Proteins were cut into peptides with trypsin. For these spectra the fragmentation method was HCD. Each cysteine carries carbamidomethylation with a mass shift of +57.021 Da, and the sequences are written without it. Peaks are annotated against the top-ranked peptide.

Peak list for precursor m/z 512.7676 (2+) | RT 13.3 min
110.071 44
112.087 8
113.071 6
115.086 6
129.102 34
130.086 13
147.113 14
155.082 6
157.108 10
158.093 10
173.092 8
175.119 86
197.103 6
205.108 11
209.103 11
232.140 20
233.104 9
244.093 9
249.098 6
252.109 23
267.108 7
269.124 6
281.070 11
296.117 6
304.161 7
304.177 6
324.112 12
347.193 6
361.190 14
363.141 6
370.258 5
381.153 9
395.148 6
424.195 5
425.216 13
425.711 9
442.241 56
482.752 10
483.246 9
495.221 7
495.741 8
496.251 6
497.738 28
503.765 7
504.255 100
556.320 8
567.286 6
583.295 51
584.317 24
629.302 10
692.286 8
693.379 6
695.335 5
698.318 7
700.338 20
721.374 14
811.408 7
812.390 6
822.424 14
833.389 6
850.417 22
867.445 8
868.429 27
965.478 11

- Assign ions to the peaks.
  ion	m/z
y1	175.119
y2	304.161
y5	583.295
y6	698.318
y7	811.408
y8	868.429
b4	442.241
b6	584.317
b7	721.374
b7²⁺	361.190
b8	850.417
b8²⁺	425.711
y1-H2O	157.108
y1-NH3	158.093
y3-NH3	424.195
b2-NH3	197.103
b4-NH3	425.216
b5-NH3	496.251
b6-NH3	567.286
b8-NH3	833.389
a6	556.320
a7	693.379
a8	822.424
p-H2O²⁺	503.765
p-NH3²⁺	504.255
internal AH	209.103
internal HE-H2O	249.098
internal HE	267.108
immonium H	110.071
immonium R-NH3	112.087

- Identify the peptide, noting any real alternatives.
  RGLDAAHER - firm, 99%